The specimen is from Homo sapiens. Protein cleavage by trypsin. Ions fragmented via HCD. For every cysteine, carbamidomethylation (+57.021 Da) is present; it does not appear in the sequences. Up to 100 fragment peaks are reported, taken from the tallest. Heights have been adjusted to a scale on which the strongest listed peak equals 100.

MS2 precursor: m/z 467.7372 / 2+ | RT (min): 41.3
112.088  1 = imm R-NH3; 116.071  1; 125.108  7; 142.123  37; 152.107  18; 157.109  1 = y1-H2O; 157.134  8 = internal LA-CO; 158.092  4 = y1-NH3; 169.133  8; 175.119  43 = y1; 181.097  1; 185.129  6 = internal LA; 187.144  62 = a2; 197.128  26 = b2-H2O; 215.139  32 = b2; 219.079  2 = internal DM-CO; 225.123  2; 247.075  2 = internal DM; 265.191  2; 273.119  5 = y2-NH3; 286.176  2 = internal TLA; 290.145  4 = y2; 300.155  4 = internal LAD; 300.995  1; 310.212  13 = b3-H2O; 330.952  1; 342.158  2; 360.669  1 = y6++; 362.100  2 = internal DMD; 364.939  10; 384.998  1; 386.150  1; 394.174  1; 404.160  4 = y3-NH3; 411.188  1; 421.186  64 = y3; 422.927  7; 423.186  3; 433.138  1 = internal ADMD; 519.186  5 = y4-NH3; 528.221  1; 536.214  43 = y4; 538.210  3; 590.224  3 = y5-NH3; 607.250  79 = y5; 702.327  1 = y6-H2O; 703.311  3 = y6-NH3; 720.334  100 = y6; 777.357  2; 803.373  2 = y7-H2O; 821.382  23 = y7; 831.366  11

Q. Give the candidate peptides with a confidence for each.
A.
- LTLADMDR (0.99)

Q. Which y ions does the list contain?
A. y1, y2, y3, y4, y5, y6 and y7.

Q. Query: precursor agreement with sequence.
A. That is an error of +0.9 ppm, since the calculated m/z is 467.7368.

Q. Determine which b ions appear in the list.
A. b2.

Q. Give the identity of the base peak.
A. m/z 720.334 is identified as y6, representing the last 6 residues (LADMDR), charge 1+.